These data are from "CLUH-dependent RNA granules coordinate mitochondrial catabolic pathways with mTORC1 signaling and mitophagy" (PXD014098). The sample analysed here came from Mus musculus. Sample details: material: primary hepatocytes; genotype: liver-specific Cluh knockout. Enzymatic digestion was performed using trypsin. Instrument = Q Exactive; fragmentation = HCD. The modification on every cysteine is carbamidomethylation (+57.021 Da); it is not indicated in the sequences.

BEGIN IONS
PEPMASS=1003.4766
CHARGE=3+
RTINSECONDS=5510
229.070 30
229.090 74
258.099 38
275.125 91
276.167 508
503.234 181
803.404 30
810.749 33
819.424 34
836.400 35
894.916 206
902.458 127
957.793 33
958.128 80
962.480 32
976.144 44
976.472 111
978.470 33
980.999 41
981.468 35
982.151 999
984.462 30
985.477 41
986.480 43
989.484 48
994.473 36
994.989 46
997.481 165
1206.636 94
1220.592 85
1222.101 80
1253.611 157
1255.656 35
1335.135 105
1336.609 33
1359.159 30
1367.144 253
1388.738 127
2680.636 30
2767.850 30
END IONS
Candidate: HHLDGETEEERIRADIVENQVM[Oxidation]DTR
Confidence: uncertain, 60%
Close rivals: nothing close
Observed mass: 3007.408 Da
Peak identities: {"276.17": "y2+", "1220.59": "y10+", "981.00": "y16++", "1253.61": "y21++", "957.79": "y24+++", "275.13": "b2+", "503.23": "b4+", "894.92": "b15++", "1367.14": "b23++", "1359.16": "y23-NH3++", "997.48": "precursor-H2O+++", "958.13": "y24+++ 13C"}